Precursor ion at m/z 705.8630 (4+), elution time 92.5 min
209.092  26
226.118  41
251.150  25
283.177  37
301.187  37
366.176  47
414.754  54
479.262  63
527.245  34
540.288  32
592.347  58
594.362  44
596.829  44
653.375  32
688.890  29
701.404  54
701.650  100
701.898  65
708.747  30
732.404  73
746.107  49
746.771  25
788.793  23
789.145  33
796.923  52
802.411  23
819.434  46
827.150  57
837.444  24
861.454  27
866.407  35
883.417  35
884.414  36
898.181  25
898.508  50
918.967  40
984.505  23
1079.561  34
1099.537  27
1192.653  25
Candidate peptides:
1) DLHIISTGFDEESAILGAGREFALMK (prob. 90%)
Calculated mass: 2819.4164 Da
Mass error: +2.3 ppm
Explained intensity: 43%
Bonds covered: 12 of 25
From protein: E3 ubiquitin-protein ligase MYCBP2 (Mycbp2, Q7TPH6)
Position in protein: 519-544
Protein's organism: Mus musculus
Fragment annotation: 251.150 = int. LH | 366.176 = b_3 | 479.262 = b_4 | 540.288 = y_10 2+ | 592.347 = b_5 | 596.829 = y_11 2+ | 653.375 = y_12 2+ | 688.890 = y_13 2+ | 732.404 = y_14 2+ | 796.923 = y_15 2+ | 819.434 = b_8-H2O | 837.444 = b_8 | 861.454 = y_16 2+ | 918.967 = y_17 2+ | 984.505 = b_9 | 1079.561 = y_10 | 1099.537 = b_10 | 1192.653 = y_11

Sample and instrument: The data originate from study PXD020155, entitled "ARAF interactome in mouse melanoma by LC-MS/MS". The material is from Mus musculus. Sample details: strain: NRAS-mutated mouse melanoma cells; material: cultured melanoma cells; medium: HAM F-12 with 10% fetal bovine serum; extract: anti-ARAF immunoprecipitation, on-bead tryptic digest. The proteins underwent trypsin digestion. Fragment spectra were generated by HCD and measured on Q Exactive HF-X.